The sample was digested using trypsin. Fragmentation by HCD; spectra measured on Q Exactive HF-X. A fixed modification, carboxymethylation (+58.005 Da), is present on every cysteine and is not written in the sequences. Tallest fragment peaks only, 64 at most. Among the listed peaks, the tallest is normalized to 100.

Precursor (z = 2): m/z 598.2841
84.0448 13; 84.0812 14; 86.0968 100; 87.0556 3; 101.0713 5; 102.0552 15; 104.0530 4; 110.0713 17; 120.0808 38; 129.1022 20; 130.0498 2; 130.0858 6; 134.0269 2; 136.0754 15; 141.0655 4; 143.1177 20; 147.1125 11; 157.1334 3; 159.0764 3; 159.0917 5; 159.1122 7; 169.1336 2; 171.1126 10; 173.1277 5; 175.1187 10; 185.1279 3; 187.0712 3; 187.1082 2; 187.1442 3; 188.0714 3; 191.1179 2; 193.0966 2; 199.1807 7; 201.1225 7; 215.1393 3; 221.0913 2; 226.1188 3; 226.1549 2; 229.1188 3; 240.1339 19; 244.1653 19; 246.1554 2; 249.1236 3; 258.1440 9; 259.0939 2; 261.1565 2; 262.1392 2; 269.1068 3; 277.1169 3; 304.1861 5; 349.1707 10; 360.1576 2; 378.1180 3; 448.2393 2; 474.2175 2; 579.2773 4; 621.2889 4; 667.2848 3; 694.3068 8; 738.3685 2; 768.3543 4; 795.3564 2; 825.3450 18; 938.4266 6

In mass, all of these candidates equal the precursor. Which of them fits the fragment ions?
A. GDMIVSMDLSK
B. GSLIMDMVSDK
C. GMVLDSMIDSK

B: GSLIMDMVSDK.

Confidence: high
Peak assignments: {"y1": 147.1125, "y2": 262.1392, "y3": 349.1707, "y4": 448.2393, "y5": 579.2773, "y6": 694.3068, "y7": 825.3450, "y8": 938.4266, "b3": 258.1440, "y1-H2O": 129.1022, "y1-NH3": 130.0858, "b3-H2O": 240.1339, "internal-IMD": 360.1576, "imm(K-NH3)": 84.0812, "imm(L/I)": 86.0968, "imm(M)": 104.0530}